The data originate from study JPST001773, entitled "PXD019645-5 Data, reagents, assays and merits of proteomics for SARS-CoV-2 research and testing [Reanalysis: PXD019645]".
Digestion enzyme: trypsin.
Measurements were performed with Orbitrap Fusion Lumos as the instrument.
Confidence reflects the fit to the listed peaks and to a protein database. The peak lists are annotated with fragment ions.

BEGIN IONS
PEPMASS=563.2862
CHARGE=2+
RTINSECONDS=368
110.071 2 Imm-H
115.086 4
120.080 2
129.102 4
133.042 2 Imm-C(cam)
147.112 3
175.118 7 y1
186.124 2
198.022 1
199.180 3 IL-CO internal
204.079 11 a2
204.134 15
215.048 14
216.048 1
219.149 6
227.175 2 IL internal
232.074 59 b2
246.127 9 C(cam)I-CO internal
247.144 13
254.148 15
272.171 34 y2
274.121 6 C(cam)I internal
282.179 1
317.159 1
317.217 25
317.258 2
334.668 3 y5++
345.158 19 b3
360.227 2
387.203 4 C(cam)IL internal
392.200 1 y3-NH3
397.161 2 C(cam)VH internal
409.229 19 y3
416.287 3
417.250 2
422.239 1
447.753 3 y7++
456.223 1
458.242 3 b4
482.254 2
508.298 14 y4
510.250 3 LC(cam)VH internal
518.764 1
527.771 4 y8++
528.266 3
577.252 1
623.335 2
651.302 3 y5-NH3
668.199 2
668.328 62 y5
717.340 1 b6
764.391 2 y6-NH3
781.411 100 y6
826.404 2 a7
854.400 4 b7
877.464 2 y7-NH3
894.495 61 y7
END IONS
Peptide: AC(cam)ILC(cam)VHPR
Estimated confidence: secure, 99%
Molecular formula: C47H80N16O12S2; Precursor neutral mass: 1124.558 Da; Residues whose order the peaks leave open: none